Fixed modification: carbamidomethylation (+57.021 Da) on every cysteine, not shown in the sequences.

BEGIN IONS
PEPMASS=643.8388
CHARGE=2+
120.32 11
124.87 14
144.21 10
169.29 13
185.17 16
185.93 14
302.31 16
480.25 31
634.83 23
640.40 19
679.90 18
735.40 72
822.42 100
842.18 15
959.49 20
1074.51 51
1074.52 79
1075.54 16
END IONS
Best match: IVDHSGSTTTLR
Certainty: fairly high, 90%
Modified residues: none; Chemical formula: C53H91N17O20; Calculated mass: 1285.6626 Da; Precursor error: +0.3 ppm; Share of listed intensity explained: 45%; Measured neutral mass: 1285.663 Da; Order not fixed by the main ion series: I1-V2, H4-S5, G6-R12
Peak assignments: {"185.17": "a2", "480.25": "y9^2", "634.83": "parent-H2O^2", "735.40": "y7", "959.49": "y9", "1074.52": "y10"}

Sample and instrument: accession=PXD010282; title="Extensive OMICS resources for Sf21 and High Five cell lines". The study's record names Spodoptera frugiperda and Trichoplusia ni. Recorded for this sample: strain: High Five; material: cells; extract: tryptic peptides, high pH reversed-phase prefractionated; method: MaxQuant Andromeda peak list, HCD FTMS. Cleavage enzyme: trypsin. The software merged each recognised isotope cluster into one peak at charge 1.